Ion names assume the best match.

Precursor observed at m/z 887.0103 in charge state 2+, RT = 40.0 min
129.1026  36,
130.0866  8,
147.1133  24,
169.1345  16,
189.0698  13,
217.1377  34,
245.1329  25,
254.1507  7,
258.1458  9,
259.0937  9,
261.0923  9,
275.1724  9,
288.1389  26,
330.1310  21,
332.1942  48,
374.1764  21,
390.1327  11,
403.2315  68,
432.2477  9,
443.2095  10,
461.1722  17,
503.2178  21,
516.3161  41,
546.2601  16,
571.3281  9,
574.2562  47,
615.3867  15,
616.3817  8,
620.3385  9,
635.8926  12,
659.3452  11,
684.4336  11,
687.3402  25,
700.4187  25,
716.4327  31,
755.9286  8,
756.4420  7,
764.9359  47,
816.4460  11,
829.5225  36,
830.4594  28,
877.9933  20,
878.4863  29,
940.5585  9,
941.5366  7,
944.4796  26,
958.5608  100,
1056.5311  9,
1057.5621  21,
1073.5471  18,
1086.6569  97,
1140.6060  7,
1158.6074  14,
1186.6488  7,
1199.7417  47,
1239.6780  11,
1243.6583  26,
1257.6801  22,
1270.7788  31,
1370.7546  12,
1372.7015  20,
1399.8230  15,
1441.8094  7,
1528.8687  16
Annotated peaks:
mz,ion
147.1133,y1 +K
275.1724,y2 +Q
332.1942,y3 +G
403.2315,y4 +A
516.3161,y5 +I
615.3867,y6 +V
716.4327,y7 +T
829.5225,y8 +L
958.5608,y9 +E
1086.6569,y10 +K
1199.7417,y11 +L
1270.7788,y12 +A
635.8926,y12^2+
1399.8230,y13 +E
700.4187,y13^2+
1528.8687,y14 +E
764.9359,y14^2+
830.4594,y15^2+ +M
245.1329,b2 +LM
374.1764,b3 +E
503.2178,b4 +E
574.2562,b5 +A
687.3402,b6 +L
944.4796,b8 +KE
1057.5621,b9 +L
1158.6074,b10 +T
1257.6801,b11 +V
1370.7546,b12 +I
1441.8094,b13 +A
129.1026,y1-H2O
130.0866,y1-NH3
258.1458,y2-NH3
940.5585,y9-H2O
941.5366,y9-NH3
755.9286,y14-H2O^2+
1140.6060,b10-H2O
1239.6780,b11-H2O
620.3385,b11-H2O^2+
217.1377,a2
546.2601,a5
659.3452,a6
877.9933,precursor-H2O^2+
878.4863,precursor-NH3^2+
259.0937,int EE
261.0923,int ME
330.1310,int EEA
390.1327,int MEE
461.1722,int MEEA
Top candidate: LMEEALKELTVIAGQK, probability 90%
Formula: C78H137N19O25S | Monoisotopic mass: 1771.9754 Da | Mass error: +17.3 ppm | Backbone bonds with an ion: 15 of 15 | Taxon: Nitratidesulfovibrio vulgaris | Observed mass: 1772.006 Da | Residues whose order the peaks leave open: none
Looks chimeric with: GMVIEGIQEAEALGDIK, 2+, precursor 886.96. Ions: b2 189.0698, b3 288.1389, y4 432.2477, y8 816.4460, y10 1073.5471, y12 1243.6583, y13 1372.7015

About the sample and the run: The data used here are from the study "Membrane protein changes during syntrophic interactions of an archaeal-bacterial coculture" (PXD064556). The study's record names Nitratidesulfovibrio vulgaris str. Hildenborough and Methanococcus maripaludis S2. Recorded for this sample: material: whole cells; medium: CCMA medium, anaerobic, 37 °C; time: stationary phase. Digest: trypsin. Spectra were recorded on Orbitrap Exploris 480 using HCD fragmentation.